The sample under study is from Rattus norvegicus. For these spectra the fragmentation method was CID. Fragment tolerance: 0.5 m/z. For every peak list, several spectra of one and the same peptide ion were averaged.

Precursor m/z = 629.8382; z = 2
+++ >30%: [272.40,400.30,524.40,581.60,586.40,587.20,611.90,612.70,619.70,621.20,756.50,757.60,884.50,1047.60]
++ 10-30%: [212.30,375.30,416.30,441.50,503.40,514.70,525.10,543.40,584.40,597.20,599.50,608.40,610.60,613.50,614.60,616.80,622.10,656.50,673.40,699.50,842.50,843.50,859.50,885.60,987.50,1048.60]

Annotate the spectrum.
272.40 [y2 +PR] | 400.30 [y3 +K] | 586.40 [y4 +W] | 699.50 [y5 +I] | 756.50 [y6 +G] | 884.50 [y7 +Q] | 1047.60 [y8 +Y] | 524.40 [y8^2] | 581.60 [y9^2 +N] | 212.30 [b2 +PN] | 375.30 [b3 +Y] | 503.40 [b4 +Q] | 673.40 [b6 +GI] | 859.50 [b7 +W] | 987.50 [b8 +K] | 656.50 [b6-17] | 842.50 [b7-17] | 621.20 [precursor-18^2] | 757.60 [y6 13C] | 885.60 [y7 13C] | 1048.60 [y8 13C]

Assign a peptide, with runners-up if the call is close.
PNYQGIWKPR
Estimated confidence: almost certain

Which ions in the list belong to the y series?
y2, y3, y4, y5, y6, y7, y8 and y9.

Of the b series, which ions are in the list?
b2, b3, b4, b6, b7 and b8.

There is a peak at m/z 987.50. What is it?
For m/z 987.50, the assignment is b8: the first 8 residues (PNYQGIWK), charge 1+.

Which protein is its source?
Calnexin (Canx, P35565), residues 392 to 401.